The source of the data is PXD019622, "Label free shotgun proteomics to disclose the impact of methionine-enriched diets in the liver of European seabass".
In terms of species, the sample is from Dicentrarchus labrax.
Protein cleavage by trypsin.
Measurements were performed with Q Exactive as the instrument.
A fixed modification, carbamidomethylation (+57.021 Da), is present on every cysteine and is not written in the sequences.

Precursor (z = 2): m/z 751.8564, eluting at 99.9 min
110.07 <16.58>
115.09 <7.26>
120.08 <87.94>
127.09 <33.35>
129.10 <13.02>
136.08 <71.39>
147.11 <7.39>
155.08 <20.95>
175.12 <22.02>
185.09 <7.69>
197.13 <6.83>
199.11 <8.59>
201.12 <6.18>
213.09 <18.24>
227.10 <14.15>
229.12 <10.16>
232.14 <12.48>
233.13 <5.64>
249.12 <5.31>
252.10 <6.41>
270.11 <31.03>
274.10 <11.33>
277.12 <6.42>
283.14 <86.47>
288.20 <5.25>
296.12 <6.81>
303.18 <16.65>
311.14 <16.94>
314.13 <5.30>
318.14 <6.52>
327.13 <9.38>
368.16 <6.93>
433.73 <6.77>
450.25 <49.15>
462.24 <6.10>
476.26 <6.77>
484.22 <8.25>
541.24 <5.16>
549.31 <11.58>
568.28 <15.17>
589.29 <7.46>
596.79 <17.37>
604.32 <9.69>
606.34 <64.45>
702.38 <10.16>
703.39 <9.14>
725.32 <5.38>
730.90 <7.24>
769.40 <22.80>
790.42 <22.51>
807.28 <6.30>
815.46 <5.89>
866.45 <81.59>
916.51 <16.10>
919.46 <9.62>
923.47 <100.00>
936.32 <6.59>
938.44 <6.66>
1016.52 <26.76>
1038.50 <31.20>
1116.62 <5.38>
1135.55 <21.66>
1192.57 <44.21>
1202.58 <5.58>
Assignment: FYGPDGPYGVFAGR, probability 99%
Formula: C72H95N17O19
Error: -0.5 ppm
Share of listed intensity explained: 74%
Organism: Dicentrarchus labrax
Stretches of unproven order: F1-Y2
Fragment annotation:
923.47 → y9
120.08 → immonium F
283.14 → a2
866.45 → y8
136.08 → immonium Y
606.34 → y6
450.25 → y4
1192.57 → y12
127.09 → int. GP-CO
1038.50 → y10
270.11 → int. GPD
769.40 → y7
175.12 → y1
1135.55 → y11
155.08 → int. GP
213.09 → int. PD
596.79 → y12++
311.14 → b2
303.18 → y3
568.28 → y11++
232.14 → y2
549.31 → y5
327.13 → int. GPDG
185.09 → int. PD-CO
368.16 → b3
433.73 → y8++
318.14 → int. YGP
462.24 → y9++